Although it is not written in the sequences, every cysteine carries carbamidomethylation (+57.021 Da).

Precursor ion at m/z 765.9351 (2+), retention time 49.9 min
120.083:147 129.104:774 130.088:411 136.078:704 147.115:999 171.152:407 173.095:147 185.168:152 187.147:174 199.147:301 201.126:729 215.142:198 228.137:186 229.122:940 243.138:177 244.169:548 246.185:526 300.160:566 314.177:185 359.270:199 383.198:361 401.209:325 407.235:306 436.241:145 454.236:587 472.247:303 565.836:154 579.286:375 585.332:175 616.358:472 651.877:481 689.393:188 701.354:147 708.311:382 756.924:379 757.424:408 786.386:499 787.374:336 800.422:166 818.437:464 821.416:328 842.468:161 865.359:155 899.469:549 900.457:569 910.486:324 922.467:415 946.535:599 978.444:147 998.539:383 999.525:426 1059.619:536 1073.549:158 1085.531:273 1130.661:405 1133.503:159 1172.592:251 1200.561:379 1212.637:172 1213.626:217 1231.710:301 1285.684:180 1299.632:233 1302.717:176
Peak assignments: y1 +K (147.115), y2 +V (246.185), y3 +L (359.270), y6 +NSE (689.393), y7 +E (818.437), y8 +K (946.535), y9 +L (1059.619), y10 +A (1130.661), y10²⁺ (565.836), y11 +T (1231.710), y11²⁺ (616.358), y12²⁺ +A (651.877), b2 +DL (229.122), b3 +A (300.160), b4 +T (401.209), b5 +A (472.247), b6 +L (585.332), b8 +KE (842.468), b11 +NSE (1172.592), b12 +L (1285.684), y1-H2O (129.104), y1-NH3 (130.088), y7-H2O (800.422), b4-H2O (383.198), b5-H2O (454.236), a2 (201.126), precursor-H2O²⁺ (756.924), precursor-NH3²⁺ (757.424), int. AT (173.095), int. EL (243.138)
Best candidate: DLATALKENSELVK
Confidence: very strong
Modifications: none; Molecular formula: C66H115N17O24; Explained intensity: 55%; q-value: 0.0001; Protein: Fe-S cluster assembly protein SufD (sufD, A0A1D2LDN5); Protein's organism: Brochothrix thermosphacta; Precursor neutral mass: 1529.856 Da
Probable co-eluting peptide: TIRDENGIVVDYTIEGDYPK [z=3] - b2 (215.142), y2 (244.169), y3 (407.235), y5 (579.286), b7 (786.386), y7 (821.416), b8 (899.469), y8 (922.467), b9 (998.539), y9 (1085.531), y10 (1200.561), b11 (1212.637), y11 (1299.632)

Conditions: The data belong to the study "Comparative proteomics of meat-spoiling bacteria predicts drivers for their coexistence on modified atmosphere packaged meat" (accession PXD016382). Sample conditions: material: bacterial cells; medium: meat simulation medium; time: exponential growth phase. Proteins were cut into peptides with trypsin. For these measurements the instrument was Q Exactive HF-X and fragmentation was done by HCD.